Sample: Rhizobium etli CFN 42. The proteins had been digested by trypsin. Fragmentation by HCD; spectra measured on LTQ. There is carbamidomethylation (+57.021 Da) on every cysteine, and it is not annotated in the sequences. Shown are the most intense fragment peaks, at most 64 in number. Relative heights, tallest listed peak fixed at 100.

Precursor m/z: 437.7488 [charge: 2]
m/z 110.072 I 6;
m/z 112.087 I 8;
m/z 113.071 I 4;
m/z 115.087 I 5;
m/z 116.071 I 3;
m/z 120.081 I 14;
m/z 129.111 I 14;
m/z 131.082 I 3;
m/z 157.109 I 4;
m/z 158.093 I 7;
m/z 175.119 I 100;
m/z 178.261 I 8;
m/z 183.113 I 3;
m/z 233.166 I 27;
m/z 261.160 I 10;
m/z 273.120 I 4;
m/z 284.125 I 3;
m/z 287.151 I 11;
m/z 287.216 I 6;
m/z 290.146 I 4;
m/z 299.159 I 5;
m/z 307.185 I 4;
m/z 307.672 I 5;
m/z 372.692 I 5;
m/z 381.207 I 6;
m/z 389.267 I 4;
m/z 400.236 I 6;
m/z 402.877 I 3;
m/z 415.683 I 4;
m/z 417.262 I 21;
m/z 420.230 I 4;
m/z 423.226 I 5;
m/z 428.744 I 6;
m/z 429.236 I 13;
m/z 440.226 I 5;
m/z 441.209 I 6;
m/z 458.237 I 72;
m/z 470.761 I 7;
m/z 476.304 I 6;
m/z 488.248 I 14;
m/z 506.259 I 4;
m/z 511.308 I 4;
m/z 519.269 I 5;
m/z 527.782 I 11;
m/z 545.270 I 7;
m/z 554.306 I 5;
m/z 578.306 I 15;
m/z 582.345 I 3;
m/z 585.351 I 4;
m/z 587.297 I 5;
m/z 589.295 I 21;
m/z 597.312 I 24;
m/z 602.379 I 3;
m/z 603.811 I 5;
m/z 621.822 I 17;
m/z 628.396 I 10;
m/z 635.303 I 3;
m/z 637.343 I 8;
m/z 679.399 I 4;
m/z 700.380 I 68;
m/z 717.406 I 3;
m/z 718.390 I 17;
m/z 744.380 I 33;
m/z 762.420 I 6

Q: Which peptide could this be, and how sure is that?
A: LFRPADR [almost certain, 98%]

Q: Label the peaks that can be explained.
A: 112.087 is imm(R-NH3), 120.081 is imm(F), 157.109 is y1-H2O, 158.093 is y1-NH3, 175.119 is y1, 233.166 is a2, 261.160 is b2, 273.120 is y2-NH3, 284.125 is internal-PAD, 290.146 is y2, 299.159 is y5-NH3 2+, 307.672 is y5 2+, 372.692 is y6-NH3 2+, 381.207 is y6 2+, 389.267 is a3, 400.236 is b3-NH3, 417.262 is b3, 428.744 is p-H2O 2+, 429.236 is p-NH3 2+, 440.226 is y4-H2O, 441.209 is y4-NH3, 458.237 is y4, 585.351 is b5, 597.312 is y5-NH3, 700.380 is b6, 744.380 is y6-NH3

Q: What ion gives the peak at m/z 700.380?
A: Identity of m/z 700.380: b6 - the first 6 residues (LFRPAD), charge 1+.

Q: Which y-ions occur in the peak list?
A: y1, y2, y4, y5 and y6.

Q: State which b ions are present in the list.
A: b2, b3, b5 and b6.

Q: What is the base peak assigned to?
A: For m/z 175.119, the assignment is y1: the last residue (R), charge 1+.